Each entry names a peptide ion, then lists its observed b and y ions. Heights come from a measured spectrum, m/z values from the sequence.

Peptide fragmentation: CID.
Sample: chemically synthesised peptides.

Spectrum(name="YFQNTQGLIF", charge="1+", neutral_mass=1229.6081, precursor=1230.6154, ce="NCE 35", x=np.array([1065.536, 952.452, 920.484, 782.347, 654.288, 577.334, 678.382, 839.368, 553.241, 792.425, 439.198]), ab=np.array([999, 329, 139, 89, 63, 38, 38, 38, 25, 25, 13]), ion=["b(9)", "b(8)", "y(8)", "b(6)", "b(5)", "y(5)", "y(6)", "b(7)", "b(4)", "y(7)", "b(3)"])

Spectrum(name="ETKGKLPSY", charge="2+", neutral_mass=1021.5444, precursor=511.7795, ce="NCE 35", x=np.array([447.258, 664.366, 366.166, 396.734, 421.243, 377.727, 479.250, 182.081, 269.113, 792.461, 657.393, 544.309, 754.446, 607.345, 841.478, 231.098]), ab=np.array([999, 450, 400, 330, 170, 150, 130, 90, 80, 80, 70, 40, 40, 30, 30, 20]), ion=["y(8)++", "y(6)", "y(3)", "y(7)++", "b(8)++", "b(7)++", "y(4)", "y(1)", "y(2)", "y(7)", "b(6)", "b(5)", "b(7)", "y(5)", "b(8)", "b(2)"])

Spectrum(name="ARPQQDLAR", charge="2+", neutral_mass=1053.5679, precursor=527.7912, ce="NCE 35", x=np.array([696.342, 359.240, 827.437, 414.222, 880.464, 175.119, 474.267, 228.146, 492.273, 602.326, 809.426, 405.217, 348.675, 440.735, 453.257, 227.132, 581.315, 730.384, 325.198]), ab=np.array([999, 788, 577, 288, 269, 211, 154, 135, 135, 96, 96, 77, 58, 58, 58, 38, 38, 38, 19]), ion=["b(6)", "y(3)", "y(7)", "y(7)++", "b(8)", "y(1)", "y(4)", "b(2)", "y(8)++", "y(5)", "b(7)", "b(7)++", "b(6)++", "b(8)++", "b(4)", "b(4)++", "b(5)", "y(6)", "b(3)"])

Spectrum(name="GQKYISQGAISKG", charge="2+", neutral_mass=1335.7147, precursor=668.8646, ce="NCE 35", x=np.array([1023.547, 576.325, 860.484, 747.400, 660.367, 1046.563, 590.330, 477.246, 1133.595, 532.309, 291.166, 933.479, 1151.642, 640.354, 805.420, 404.250, 631.349, 314.182, 677.362, 862.442, 567.301, 475.287, 204.134, 512.277, 431.725, 523.785, 467.243]), ab=np.array([999, 929, 849, 819, 579, 549, 490, 340, 290, 240, 200, 200, 170, 160, 130, 120, 120, 90, 90, 90, 80, 70, 50, 50, 30, 30, 20]), ion=["y(10)", "y(11)++", "y(9)", "y(8)", "y(7)", "b(10)", "b(5)", "b(4)", "b(11)", "y(6)", "y(3)", "b(9)", "y(11)", "y(12)++", "b(7)", "y(4)", "b(12)++", "b(3)", "b(6)", "b(8)", "b(11)++", "y(5)", "y(2)", "y(10)++", "b(8)++", "b(10)++", "b(9)++"])

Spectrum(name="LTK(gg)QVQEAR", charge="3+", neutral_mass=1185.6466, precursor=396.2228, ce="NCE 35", x=np.array([486.765, 375.199, 503.257, 342.706, 537.289, 301.666, 585.336, 406.735, 246.156, 215.139, 471.256, 293.171, 252.132, 602.326, 365.696, 684.404, 457.277, 175.119, 188.103, 229.142]), ab=np.array([999, 979, 979, 609, 490, 330, 250, 210, 200, 190, 170, 160, 140, 120, 90, 80, 60, 50, 20, 20]), ion=["y(7)++", "y(3)", "y(4)", "b(5)++", "y(8)++", "y(5)++", "b(4)", "b(6)++", "y(2)", "b(2)", "b(7)++", "b(4)++", "y(4)++", "y(5)", "y(6)++", "b(5)", "b(3)", "y(1)", "y(3)++", "b(3)++"])

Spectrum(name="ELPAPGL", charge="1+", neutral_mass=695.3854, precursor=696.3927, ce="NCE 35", x=np.array([454.266, 286.176, 411.224, 565.298, 243.134, 340.187, 357.213, 567.350, 508.277]), ab=np.array([999, 949, 170, 30, 20, 20, 20, 20, 10]), ion=["y(5)", "y(3)", "b(4)", "b(6)", "b(2)", "b(3)", "y(4)", "y(6)", "b(5)"])

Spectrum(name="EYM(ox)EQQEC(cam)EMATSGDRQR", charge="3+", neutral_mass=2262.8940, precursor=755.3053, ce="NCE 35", x=np.array([784.333, 912.884, 848.362, 720.304, 655.782, 986.401, 445.726, 359.683, 410.207, 511.246, 575.767, 1150.527, 697.250, 569.191, 631.327, 316.167, 293.113, 440.149, 459.279]), ab=np.array([999, 969, 719, 629, 280, 190, 140, 120, 110, 90, 90, 50, 40, 30, 30, 20, 10, 10, 10]), ion=["y(13)++", "y(15)++", "y(14)++", "y(12)++", "y(11)++", "y(16)++", "y(8)++", "y(6)++", "y(7)++", "y(9)++", "y(10)++", "y(10)", "b(5)", "b(4)", "y(5)", "y(5)++", "b(2)", "b(3)", "y(3)"])